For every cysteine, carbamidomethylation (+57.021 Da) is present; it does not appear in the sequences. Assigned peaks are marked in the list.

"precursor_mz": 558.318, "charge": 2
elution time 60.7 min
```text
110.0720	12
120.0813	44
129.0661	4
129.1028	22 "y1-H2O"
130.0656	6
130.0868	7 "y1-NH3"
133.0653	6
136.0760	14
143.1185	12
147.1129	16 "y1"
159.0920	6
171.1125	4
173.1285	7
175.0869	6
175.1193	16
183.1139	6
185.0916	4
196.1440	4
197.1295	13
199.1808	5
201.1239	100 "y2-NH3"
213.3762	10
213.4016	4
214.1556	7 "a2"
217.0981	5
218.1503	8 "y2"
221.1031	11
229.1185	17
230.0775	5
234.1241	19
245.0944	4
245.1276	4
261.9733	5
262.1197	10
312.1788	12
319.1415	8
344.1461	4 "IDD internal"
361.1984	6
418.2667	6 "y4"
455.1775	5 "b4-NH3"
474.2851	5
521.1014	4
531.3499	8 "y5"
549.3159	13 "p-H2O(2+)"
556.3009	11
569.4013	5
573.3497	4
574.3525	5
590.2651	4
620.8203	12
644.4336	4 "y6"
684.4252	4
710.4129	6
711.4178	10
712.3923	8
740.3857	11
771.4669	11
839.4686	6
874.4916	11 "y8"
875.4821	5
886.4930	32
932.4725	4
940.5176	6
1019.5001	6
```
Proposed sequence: QIDDILSIAK
Conf.: 0.99
Molecular formula: C49H86N12O17
Monoisotopic mass: 1114.6234 Da
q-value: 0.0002
Protein: Aldo-keto reductase family 1 member A1-A (akr1a1a, Q6AZW2)
Protein positions: 167-176
Taxon: Danio rerio

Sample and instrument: Species sampled: Danio rerio. The sample: material: gastrointestinal tract. For digestion, trypsin was used. Instrument: Q Exactive HF (fragmentation by HCD).